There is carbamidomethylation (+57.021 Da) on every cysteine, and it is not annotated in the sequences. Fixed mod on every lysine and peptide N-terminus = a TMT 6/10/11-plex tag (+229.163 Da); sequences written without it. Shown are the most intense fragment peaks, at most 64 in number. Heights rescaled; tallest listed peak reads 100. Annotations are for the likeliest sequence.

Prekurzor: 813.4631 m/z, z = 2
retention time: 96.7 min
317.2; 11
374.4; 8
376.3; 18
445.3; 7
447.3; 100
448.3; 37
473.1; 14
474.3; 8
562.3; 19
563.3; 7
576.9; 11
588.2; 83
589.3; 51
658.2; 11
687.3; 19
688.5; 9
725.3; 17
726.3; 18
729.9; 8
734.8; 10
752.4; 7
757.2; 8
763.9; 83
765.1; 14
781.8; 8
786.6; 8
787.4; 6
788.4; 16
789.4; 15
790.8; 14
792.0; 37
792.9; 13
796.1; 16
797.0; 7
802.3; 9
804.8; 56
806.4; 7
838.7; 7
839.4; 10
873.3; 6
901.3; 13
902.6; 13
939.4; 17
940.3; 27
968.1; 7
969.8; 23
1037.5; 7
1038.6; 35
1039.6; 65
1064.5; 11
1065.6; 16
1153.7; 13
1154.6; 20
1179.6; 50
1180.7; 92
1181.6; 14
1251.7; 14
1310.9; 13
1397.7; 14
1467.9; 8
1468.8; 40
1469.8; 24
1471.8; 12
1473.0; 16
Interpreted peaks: 376.3 is y1, 447.3 is y2, 562.3 is y3, 725.3 is y4, 838.7 is y5, 939.4 is y6, 1038.6 is y7, 1153.7 is y8, 317.2 is b1, 473.1 is b3, 588.2 is b4, 687.3 is b5, 788.4 is b6, 901.3 is b7, 1064.5 is b8, 1179.6 is b9, 445.3 is a3, 804.8 is p-H2O++, 448.3 is y2 isotope, 563.3 is y3 isotope
Likeliest peptide: SGVDVTLYDAK
Posterior probability: 99%
Mods: only the fixed ones
Theoretical neutral mass: 1624.9078 Da
Precursor mass error: +2.4 ppm
Share of listed intensity explained: 40%
From protein: Nodal modulator 3 (PAPYR_3891, A0ABQ8UQM5)
Location: 143-153
Organism: Paratrimastix pyriformis

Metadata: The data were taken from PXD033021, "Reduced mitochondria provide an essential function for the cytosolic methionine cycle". In terms of species, the sample is from Paratrimastix pyriformis. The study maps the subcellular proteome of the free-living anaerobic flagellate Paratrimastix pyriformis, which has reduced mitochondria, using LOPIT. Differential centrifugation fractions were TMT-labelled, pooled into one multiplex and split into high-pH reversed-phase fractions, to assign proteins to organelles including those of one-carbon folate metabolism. Recorded for this sample: material: cells; tmt channels: differential centrifugation subcellular fractions (LOPIT). Proteolysis was carried out with trypsin. Fragmentation was carried out by CID, with Orbitrap Fusion as the instrument. Fragment m/z values are accurate only to about 0.5.